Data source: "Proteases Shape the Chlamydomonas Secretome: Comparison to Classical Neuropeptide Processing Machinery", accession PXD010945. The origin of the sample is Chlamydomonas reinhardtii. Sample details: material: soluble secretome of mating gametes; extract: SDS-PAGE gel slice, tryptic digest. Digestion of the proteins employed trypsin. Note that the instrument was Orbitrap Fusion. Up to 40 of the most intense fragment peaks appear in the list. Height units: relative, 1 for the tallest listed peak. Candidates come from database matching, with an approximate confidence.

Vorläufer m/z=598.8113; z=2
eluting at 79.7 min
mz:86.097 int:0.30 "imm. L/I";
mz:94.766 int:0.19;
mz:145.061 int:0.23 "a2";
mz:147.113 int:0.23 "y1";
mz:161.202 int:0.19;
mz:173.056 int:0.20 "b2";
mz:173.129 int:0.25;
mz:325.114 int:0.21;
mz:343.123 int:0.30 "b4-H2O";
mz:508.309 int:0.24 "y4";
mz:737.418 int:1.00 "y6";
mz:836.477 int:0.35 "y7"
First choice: DGSTVTQTLFK
Assignment confidence: confident
Mods: none
Monoisotopic mass: 1195.6085 Da
Explained intensity: 77%
Bonds covered: 5 of 10